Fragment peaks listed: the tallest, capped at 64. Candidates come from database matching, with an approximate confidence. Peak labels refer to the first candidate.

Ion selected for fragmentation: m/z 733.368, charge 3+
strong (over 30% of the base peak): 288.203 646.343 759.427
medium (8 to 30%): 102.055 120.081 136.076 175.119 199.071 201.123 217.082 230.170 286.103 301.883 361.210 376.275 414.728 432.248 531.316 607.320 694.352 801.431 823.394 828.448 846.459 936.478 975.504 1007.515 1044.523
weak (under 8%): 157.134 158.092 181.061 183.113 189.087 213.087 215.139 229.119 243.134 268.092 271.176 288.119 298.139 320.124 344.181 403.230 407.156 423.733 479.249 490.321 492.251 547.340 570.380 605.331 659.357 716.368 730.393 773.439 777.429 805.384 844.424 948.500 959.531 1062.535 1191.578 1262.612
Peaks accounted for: b4 = 646.343; y2 = 288.203; b5 = 759.427; immonium F = 120.081; y1 = 175.119; immonium E = 102.055; y7 = 823.394; y6 = 694.352; whole tag = 230.170; internal SE = 217.082; internal SE-H2O = 199.071; b3 = 531.316; b6-H2O = 828.448; b6 = 846.459; b2 = 432.248; y8 = 936.478; b7 = 975.504; y9 = 1007.515; b8-H2O = 1044.523; y5 = 607.320; b1 = 361.210; internal IS = 201.123; y7-H2O = 805.384; y2-NH3 = 271.176; internal SE-CO = 189.087; internal GFD = 320.124; b9 = 1191.578; internal SEA = 288.119; y1-NH3 = 158.092; b8 = 1062.535; internal SGFD = 407.156; internal DI = 229.119; internal IS-H2O = 183.113; internal IE = 243.134; y3 = 403.230; b10 = 1262.612; internal IE-CO = 215.139
Interpretation: [TMT6plex]-MAVDISESEAIESGFDIR
Certainty: near certain, 99%
Alternative assignments: none found
Calculated monoisotopic mass: 2197.0776 Da
Explained intensity: 79%
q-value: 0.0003
Stretches of unproven order: G14-F15

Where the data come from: Sample origin: Mus musculus. Conditions of this sample: material: heart; mixed conditions: sexes and strains or genotypes in one TMT set; fraction: 3. Proteolysis was carried out with trypsin. MS/MS on Q Exactive HF, fragmentation by HCD.